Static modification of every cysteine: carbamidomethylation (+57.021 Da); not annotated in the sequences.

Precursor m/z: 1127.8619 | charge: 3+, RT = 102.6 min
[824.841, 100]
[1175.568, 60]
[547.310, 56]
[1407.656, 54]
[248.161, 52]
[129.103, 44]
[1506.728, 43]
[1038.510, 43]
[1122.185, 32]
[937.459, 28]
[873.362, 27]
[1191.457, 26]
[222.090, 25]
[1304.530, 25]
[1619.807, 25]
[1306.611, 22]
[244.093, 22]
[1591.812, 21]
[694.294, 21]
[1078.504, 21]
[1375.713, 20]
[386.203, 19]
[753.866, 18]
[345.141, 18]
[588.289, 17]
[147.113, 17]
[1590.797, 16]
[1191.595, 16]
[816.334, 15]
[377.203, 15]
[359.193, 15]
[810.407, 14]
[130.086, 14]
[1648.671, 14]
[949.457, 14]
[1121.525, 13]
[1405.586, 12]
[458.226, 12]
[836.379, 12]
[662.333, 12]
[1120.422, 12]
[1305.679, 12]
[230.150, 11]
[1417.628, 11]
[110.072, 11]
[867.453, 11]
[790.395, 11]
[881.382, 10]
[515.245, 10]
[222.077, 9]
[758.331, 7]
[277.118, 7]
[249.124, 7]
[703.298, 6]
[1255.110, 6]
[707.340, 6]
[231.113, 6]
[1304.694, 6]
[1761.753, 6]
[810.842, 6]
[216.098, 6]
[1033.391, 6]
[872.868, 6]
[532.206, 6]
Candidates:
#1 KAADENEDCSALTNEIIVTMHTFQDGLETK at M+1: 90%
Modified residues: only the fixed ones
Elemental formula: C141H226N38O54S2
Protein: UNC5C-like protein (UNC5CL, Q8IV45)
Position in protein: 349-378
Precursor neutral mass: 3380.564 Da (M+1 peak)
Order taken from the database: K1-D4, N6-E7, N14-E15, G26-L27
What each peak is: y1 (147.11); y2 (248.16); y3 (377.20); y5 (547.31); y6 (662.33); y7 (790.40); y8 (937.46); y9 (1038.51); y10 (1175.57); y10^2 (588.29); y11 (1306.61); y12 (1407.66); y13 (1506.73); y13^2 (753.87); y14 (1619.81); y14^2 (810.41); b4 (386.20); b5 (515.25); b7 (758.33); b8 (873.36); b9 (1033.39); b10 (1120.42); b11 (1191.46); b12 (1304.53); b13 (1405.59); b13^2 (703.30); b15 (1648.67); b15^2 (824.84); b16 (1761.75); b16^2 (881.38); b25^2 (1417.63); y1-18 (129.10); y1-17 (130.09); y2-18 (230.15); y3-18 (359.19); b5-18^2 (249.12); b13-18^2 (694.29); b15-17^2 (816.33); b16-17^2 (872.87); prec-18^3 (1121.53); internal TN (216.10); internal EN (244.09); internal TNE (345.14); internal LTNE (458.23); imm(H) (110.07)

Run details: The sample derives from Homo sapiens. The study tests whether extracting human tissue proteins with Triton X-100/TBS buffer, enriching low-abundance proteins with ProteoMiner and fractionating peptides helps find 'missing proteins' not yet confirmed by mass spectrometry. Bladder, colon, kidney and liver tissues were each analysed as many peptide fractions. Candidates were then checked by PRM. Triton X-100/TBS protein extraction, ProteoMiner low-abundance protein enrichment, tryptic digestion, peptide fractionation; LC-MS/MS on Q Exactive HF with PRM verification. Digested with trypsin. Fragmentation type: HCD.